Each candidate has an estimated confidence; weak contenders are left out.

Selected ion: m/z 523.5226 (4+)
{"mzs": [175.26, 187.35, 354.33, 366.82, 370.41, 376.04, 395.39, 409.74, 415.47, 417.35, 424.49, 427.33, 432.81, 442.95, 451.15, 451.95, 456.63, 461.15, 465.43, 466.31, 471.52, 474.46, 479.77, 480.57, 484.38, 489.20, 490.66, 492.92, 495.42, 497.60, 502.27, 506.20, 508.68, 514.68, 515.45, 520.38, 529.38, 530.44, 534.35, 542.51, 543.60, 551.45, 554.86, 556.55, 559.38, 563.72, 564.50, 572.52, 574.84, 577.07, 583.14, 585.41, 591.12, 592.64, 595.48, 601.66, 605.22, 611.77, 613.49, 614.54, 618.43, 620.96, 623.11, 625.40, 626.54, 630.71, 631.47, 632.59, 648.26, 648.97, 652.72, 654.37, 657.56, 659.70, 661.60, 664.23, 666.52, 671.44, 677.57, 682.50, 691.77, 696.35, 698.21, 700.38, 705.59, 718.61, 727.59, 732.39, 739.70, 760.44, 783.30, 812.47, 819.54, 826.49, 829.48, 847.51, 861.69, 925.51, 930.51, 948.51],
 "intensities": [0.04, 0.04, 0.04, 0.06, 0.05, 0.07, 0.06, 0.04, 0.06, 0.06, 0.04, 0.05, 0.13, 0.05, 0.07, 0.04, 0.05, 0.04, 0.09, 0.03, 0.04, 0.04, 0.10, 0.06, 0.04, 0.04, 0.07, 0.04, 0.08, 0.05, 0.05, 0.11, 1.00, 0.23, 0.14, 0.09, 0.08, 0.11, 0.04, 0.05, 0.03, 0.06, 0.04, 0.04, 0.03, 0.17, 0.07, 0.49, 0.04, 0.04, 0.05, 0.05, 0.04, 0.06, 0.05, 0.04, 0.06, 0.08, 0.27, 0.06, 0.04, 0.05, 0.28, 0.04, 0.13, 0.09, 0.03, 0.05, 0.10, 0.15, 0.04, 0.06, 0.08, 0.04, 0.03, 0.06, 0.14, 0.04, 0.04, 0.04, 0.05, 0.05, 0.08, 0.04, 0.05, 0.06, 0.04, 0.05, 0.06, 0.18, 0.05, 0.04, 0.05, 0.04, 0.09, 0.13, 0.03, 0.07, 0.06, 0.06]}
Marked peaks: {"y9^2": 479.77, "b4": 484.38, "y10^2": 508.68, "b14^3": 520.38, "y5": 534.35, "y11^2": 572.52, "b5": 613.49, "b5 13C": 614.54, "y12^2": 623.11, "y17^3": 626.54, "y13^2": 666.52, "b6": 760.44, "b7-H2O": 829.48, "b7": 847.51, "b8": 948.51}
Proposed sequence: TIRLEFSTQGGPNRSSNAR
Match confidence: 99%
Other possibilities: none
Modifications: none; Error: -0.2 ppm; Share of listed intensity explained: 38%; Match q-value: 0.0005; Protein match: Nucleolin (NCL, A0A6J0V1U9); Location: 530-548; Protein's organism: Pogona vitticeps; Residues the ladder does not order: T1-I2, R3-L4, G11-R14, S15-R19

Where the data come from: The analysed material came from Pogona vitticeps. Proteins were subjected to digestion with trypsin. Instrument of acquisition: Orbitrap Fusion Lumos. The fragment scans are low resolution (about ±0.5 m/z).